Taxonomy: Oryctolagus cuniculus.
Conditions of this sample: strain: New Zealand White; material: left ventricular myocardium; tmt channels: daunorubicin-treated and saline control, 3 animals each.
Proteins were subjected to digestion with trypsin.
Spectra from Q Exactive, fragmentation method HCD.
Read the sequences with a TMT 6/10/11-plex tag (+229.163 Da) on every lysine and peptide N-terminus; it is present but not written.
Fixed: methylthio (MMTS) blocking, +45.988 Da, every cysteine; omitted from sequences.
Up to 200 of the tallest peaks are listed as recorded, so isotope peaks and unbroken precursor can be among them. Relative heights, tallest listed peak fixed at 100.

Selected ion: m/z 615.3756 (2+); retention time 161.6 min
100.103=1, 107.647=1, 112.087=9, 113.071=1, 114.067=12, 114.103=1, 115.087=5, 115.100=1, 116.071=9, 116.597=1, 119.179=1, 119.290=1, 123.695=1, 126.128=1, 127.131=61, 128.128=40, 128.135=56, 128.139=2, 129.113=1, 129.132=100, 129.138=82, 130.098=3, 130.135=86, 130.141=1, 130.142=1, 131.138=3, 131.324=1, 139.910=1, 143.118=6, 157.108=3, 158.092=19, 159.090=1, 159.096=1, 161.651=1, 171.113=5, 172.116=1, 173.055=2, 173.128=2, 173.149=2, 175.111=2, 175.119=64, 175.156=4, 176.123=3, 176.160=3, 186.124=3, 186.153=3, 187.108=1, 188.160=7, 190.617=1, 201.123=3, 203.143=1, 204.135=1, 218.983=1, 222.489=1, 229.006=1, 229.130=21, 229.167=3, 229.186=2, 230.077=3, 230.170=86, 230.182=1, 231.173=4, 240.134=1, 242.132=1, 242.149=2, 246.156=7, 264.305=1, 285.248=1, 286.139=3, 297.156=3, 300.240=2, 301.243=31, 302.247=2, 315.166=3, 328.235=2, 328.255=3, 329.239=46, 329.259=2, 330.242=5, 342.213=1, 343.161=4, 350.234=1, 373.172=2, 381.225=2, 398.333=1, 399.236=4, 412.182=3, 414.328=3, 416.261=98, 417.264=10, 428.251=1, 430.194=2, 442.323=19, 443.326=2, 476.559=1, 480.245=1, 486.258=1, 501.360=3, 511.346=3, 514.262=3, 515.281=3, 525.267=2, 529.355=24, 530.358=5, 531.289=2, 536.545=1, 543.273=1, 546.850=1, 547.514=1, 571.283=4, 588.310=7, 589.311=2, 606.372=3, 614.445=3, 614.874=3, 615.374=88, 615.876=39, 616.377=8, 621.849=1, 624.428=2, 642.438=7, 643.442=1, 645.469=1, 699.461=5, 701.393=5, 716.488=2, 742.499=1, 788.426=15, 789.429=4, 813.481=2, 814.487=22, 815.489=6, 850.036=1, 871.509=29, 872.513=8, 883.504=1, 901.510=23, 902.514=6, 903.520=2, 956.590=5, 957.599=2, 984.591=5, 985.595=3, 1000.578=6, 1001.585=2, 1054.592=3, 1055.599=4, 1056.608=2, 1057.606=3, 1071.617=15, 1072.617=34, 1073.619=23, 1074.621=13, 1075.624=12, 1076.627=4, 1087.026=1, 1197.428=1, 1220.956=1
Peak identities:
y1 +R: 175.119
y2 +A: 246.156
y4 +GI: 416.261
y5 +D: 531.289
y6 +G: 588.310
y7 +I: 701.393
y8 +S: 788.426
y9 +L: 901.510
b1 +V: 329.239
b2 +L: 442.323
b3 +S: 529.355
b4 +I: 642.438
b5 +G: 699.461
b6 +D: 814.487
b7 +G: 871.509
b8 +I: 984.591
y1-H2O: 157.108
y1-NH3: 158.092
y2-NH3: 229.130
y3-NH3: 342.213
y4-NH3: 399.236
y5-NH3: 514.262
y6-NH3: 571.283
y9-H2O: 883.504
b3-H2O: 511.346
b4-H2O: 624.428
a1: 301.243
a2: 414.328
a3: 501.360
a4: 614.445
precursor-H2O^2: 606.372
precursor^2: 615.374
internal IG-CO: 143.118
internal IG: 171.113
internal GD: 173.055
internal LS-CO: 173.128
internal LS: 201.123
internal GDG: 230.077
internal GIA: 242.149
internal IGD: 286.139
internal IGDG: 343.161
internal SIGD: 373.172
imm R-NH3: 112.087
imm R: 129.113
tag ion: 230.170
reporter: 126.128
reporter: 127.131
reporter: 128.128
reporter: 128.135
reporter: 128.139
reporter: 129.132
reporter: 129.138
reporter: 130.135
reporter: 130.141
reporter: 130.142
reporter: 131.138
y1-NH3+i: 159.096
internal IG+i: 172.116
y1+i: 176.123
tag ion+i: 231.173
a1+i: 302.247
b1+i: 330.242
y4+i: 417.264
b2+i: 443.326
b3+i: 530.358
y6+i: 589.311
precursor^2+i: 615.876
precursor^2+2i: 616.377
b4+i: 643.442
y8+i: 789.429
b6+i: 815.489
b7+i: 872.513
y9+i: 902.514
y9+2i: 903.520
b8+i: 985.595
Candidates, best first: {"VLSIGDGIAR": 0.99}
Modified residues: only the fixed ones
Molecular formula: C51[13C]4H97N14[15N]O16
Theoretical neutral mass: 1228.7342 Da
Explained intensity: 83%
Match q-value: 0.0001
Protein's organism: Oryctolagus cuniculus
Precursor neutral mass: 1228.737 Da